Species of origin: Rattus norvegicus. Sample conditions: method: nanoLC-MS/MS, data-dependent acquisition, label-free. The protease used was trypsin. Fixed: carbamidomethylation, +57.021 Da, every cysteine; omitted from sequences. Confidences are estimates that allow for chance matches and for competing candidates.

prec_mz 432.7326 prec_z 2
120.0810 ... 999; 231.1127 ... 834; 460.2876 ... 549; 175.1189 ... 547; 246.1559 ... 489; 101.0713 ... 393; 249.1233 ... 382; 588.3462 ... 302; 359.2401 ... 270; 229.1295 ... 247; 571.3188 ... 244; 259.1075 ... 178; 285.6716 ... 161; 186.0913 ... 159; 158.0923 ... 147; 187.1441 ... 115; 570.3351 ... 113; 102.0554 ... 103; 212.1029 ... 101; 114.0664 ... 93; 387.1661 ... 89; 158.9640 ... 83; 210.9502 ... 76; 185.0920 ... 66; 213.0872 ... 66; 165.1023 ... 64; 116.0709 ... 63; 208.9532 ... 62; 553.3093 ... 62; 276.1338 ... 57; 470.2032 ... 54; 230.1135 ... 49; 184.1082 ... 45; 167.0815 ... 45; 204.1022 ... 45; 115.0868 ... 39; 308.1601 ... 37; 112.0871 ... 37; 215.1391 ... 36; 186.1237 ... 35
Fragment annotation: immonium Q at 101.07, a1+ at 102.06, immonium R-NH3 at 112.09, immonium F at 120.08, y1-NH3+ at 158.09, y1+ at 175.12, int TI-CO at 187.14, int QT-H2O at 212.10, int TI at 215.14, y2-NH3+ at 229.13, int QT at 230.11, y2+ at 246.16, a2+ at 249.12, b2-H2O+ at 259.11, int FQ at 276.13, y5-H2O++ at 285.67, y3+ at 359.24, b3-H2O+ at 387.17, y4+ at 460.29, y5-H2O+ at 570.34, y5-NH3+ at 571.32, y5+ at 588.35
Matches: {"EFQTIAR": "99%"}
PTMs: none; Elemental formula: C38H61N11O12; Cleavages seen: 5 of 6; Neutral mass: 863.451 Da; Residues whose order the peaks leave open: E1-F2